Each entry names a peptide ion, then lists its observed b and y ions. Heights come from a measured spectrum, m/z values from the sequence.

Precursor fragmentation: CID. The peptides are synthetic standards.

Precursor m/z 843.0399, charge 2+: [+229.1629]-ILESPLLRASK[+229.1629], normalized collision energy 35
343.254 38% <b1>
376.276 9% <y1>
456.338 26% <b2>
463.308 8% <y2>
507.337 8% <y7(2+)>
534.345 15% <y3>
550.853 100% <y8(2+)>
576.371 5% <b8(2+)>
585.381 72% <b3>
615.374 2% <y9(2+)>
655.406 11% <b10(2+)>
671.916 11% <y10(2+)>
672.413 36% <b4>
690.446 10% <y4>
769.466 4% <b5>
803.530 9% <y5>
882.550 6% <b6>
916.614 4% <y6>
995.634 12% <b7>
1013.667 39% <y7>
1100.699 72% <y8>
1151.735 8% <b8>
1222.772 3% <b9>
1229.741 37% <y9>
1309.804 8% <b10>
1342.826 63% <y10>

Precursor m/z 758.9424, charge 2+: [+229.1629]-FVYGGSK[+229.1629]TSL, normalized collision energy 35
377.239 70% <b1>
476.307 65% <b2>
599.355 44% <b7(2+)>
639.370 39% <b3>
649.879 49% <b8(2+)>
677.440 9% <y4>
693.395 56% <b9(2+)>
696.392 16% <b4>
753.413 2% <b5>
764.472 6% <y5>
821.493 20% <y6>
840.445 6% <b6>
878.514 72% <y7>
1041.578 100% <y8>
1140.646 59% <y9>

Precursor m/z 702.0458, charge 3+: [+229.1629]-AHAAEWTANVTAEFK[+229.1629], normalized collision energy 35
355.195 1% <b5(2+)>
376.276 15% <y1>
448.235 3% <b6(2+)>
498.759 3% <b7(2+)>
523.344 28% <y2>
534.277 5% <b8(2+)>
580.340 1% <b4>
591.299 25% <b9(2+)>
640.833 100% <b10(2+)>
652.387 28% <y3>
691.357 7% <b11(2+)>
709.383 4% <b5>
723.424 23% <y4>
726.875 9% <b12(2+)>
791.397 62% <b13(2+)>
824.472 46% <y5>
864.931 32% <b14(2+)>
895.462 3% <b6>
923.540 4% <y6>
996.510 2% <b7>
1037.583 4% <y7>
1067.547 3% <b8>
1108.620 2% <y8>
1280.658 1% <b10>

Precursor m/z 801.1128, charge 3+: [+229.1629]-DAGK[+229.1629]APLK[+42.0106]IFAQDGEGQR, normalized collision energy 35
273.635 2% <y5(2+)>
345.197 11% <b1>
360.199 17% <y3>
416.234 13% <b2>
451.279 16% <b5(2+)>
473.256 3% <b3>
489.242 2% <y4>
499.805 6% <b6(2+)>
546.263 70% <y5>
556.347 23% <b7(2+)>
641.400 77% <b8(2+)>
661.290 8% <y6>
697.942 48% <b9(2+)>
702.367 1% <y12(2+)>
750.894 5% <y13(2+)>
771.476 25% <b10(2+)>
786.412 4% <y14(2+)>
789.349 9% <y7>
806.995 13% <b11(2+)>
830.514 7% <b4>
860.386 21% <y8>
871.024 16% <b12(2+)>
901.551 13% <b5>
928.538 100% <b13(2+)>
957.048 4% <b14(2+)>
965.041 2% <y15(2+)>
993.552 8% <y16(2+)>
998.604 1% <b6>
1007.454 41% <y9>
1021.570 25% <b15(2+)>
1029.071 30% <y17(2+)>
1050.080 2% <b16(2+)>
1111.688 5% <b7>
1114.110 11% <b17(2+)>
1120.538 23% <y10>
1281.793 4% <b8>
1290.644 9% <y11>
1394.877 3% <b9>
1403.728 2% <y12>
1500.781 9% <y13>
1571.818 2% <y14>

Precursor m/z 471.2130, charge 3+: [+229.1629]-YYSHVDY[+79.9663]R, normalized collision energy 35
175.119 3% <y1>
209.578 2% <y2(2+)>
316.626 3% <y4(2+)>
385.155 20% <y5(2+)>
390.698 100% <b4(2+)>
393.234 4% <b1>
418.149 33% <y2>
428.671 5% <y6(2+)>
440.232 25% <b5(2+)>
497.745 31% <b6(2+)>
510.203 4% <y7(2+)>
533.176 90% <y3>
556.297 12% <b2>
619.260 6% <b7(2+)>
632.244 89% <y4>
643.329 55% <b3>
769.303 1% <y5>
780.388 12% <b4>

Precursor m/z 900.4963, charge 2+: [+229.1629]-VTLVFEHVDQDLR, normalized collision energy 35
288.203 63% <y2>
329.239 16% <b1>
403.230 2% <y3>
430.286 24% <b2>
441.725 8% <y7(2+)>
528.308 10% <b7(2+)>
531.289 75% <y4>
543.370 54% <b3>
577.842 3% <b8(2+)>
629.315 7% <y10(2+)>
635.356 6% <b9(2+)>
642.439 74% <b4>
646.315 18% <y5>
685.857 4% <y11(2+)>
699.385 10% <b10(2+)>
736.381 7% <y12(2+)>
745.384 19% <y6>
756.898 21% <b11(2+)>
789.507 34% <b5>
813.440 17% <b12(2+)>
882.443 98% <y7>
918.550 55% <b6>
1011.485 27% <y8>
1055.609 19% <b7>
1154.677 17% <b8>
1158.554 83% <y9>
1257.622 37% <y10>
1269.704 71% <b9>
1370.706 15% <y11>
1397.763 3% <b10>
1471.754 40% <y12>
1512.790 100% <b11>
1625.874 12% <b12>

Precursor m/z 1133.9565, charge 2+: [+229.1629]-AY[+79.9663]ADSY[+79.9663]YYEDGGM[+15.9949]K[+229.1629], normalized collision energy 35
376.276 18% <y1>
523.311 3% <y2>
544.237 17% <b2>
580.333 4% <y3>
604.279 1% <y8(2+)>
615.274 11% <b3>
637.354 73% <y4>
730.301 100% <b4>
752.381 20% <y5>
817.333 12% <b5>
862.342 3% <y12(2+)>
881.424 12% <y6>
1044.487 50% <y7>
1060.363 14% <b6>
1207.550 22% <y8>
1223.426 18% <b7>
1386.489 23% <b8>
1450.580 6% <y9>
1515.532 24% <b9>
1537.612 44% <y10>
1630.559 88% <b10>
1652.639 6% <y11>
1687.580 5% <b11>
1723.676 6% <y12>
1744.602 5% <b12>
1891.637 6% <b13>
1966.706 2% <y13>

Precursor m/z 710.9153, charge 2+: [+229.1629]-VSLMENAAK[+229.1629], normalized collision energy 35
316.700 5% <y4(2+)>
329.239 31% <b1>
376.276 62% <y1>
416.271 21% <b2>
446.742 4% <y6(2+)>
447.313 31% <y2>
518.350 100% <y3>
529.355 33% <b3>
546.800 8% <y8(2+)>
632.393 43% <y4>
660.395 39% <b4>
761.435 29% <y5>
789.438 43% <b5>
892.476 38% <y6>
903.481 22% <b6>
974.518 25% <b7>
1005.560 17% <y7>
1045.555 29% <b8>
1092.592 42% <y8>

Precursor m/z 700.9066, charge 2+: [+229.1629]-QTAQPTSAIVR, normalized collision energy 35
274.187 2% <y2>
358.229 34% <b1>
387.271 3% <y3>
458.309 7% <y4>
459.276 22% <b2>
530.314 26% <b3>
545.341 5% <y5>
646.388 3% <y6>
658.372 100% <b4>
743.441 76% <y7>
755.425 1% <b5>
856.473 6% <b6>
871.500 25% <y8>
942.537 37% <y9>
943.505 19% <b7>
1014.542 22% <b8>
1043.584 64% <y10>
1127.626 19% <b9>
1226.694 23% <b10>

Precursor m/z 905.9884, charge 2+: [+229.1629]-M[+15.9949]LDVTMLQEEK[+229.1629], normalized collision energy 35
376.276 20% <y1>
505.318 20% <y2>
605.317 40% <b3>
762.419 40% <y4>
875.504 20% <y5>
1006.544 20% <y6>
1107.592 40% <y7>
1206.660 100% <y8>
1321.687 20% <y9>
1434.771 20% <y10>
1435.701 20% <b10>

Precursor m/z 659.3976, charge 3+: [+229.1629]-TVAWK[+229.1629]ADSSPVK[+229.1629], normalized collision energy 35
286.702 2% <y3(2+)>
330.218 1% <y4(2+)>
331.218 5% <b1>
376.276 25% <y1>
430.286 6% <b2>
431.248 2% <y6(2+)>
475.344 3% <y2>
501.323 8% <b3>
522.834 19% <b5(2+)>
558.352 8% <b6(2+)>
572.397 25% <y3>
615.866 100% <b7(2+)>
645.395 15% <y8(2+)>
687.403 5% <b4>
702.898 15% <b9(2+)>
738.435 6% <y9(2+)>
746.461 57% <y5>
773.953 11% <y10(2+)>
800.959 8% <b11(2+)>
823.488 15% <y11(2+)>
861.488 6% <y6>
932.525 7% <y7>
1230.725 3% <b7>